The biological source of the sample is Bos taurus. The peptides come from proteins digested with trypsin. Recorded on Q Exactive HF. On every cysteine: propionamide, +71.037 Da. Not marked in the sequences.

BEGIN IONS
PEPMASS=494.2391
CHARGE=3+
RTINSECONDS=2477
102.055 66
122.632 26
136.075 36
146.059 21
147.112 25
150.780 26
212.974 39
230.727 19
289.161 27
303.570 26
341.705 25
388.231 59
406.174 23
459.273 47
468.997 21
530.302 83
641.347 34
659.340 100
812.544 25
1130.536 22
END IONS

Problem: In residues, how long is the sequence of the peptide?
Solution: It has 13 residues.

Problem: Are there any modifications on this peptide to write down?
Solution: No, none to report.

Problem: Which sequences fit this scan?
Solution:
- QNYSTEVEAAVNR (almost certain, 99%)

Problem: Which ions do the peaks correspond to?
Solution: 102.06 imm. E, 136.08 imm. Y, 289.16 y(2)+, 388.23 y(3)+, 406.17 b(3)+, 459.27 y(4)+, 530.30 y(5)+, 641.35 y(6)-H2O+, 659.34 y(6)+

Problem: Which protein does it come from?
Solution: Ferritin light chain (FTL, O46415), residues 7 to 19 (other genes whose proteins hold it: 6).

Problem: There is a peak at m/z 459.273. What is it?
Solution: The m/z 459.273 peak is y(4)+, meaning the last 4 residues (AVNR), charge 1+.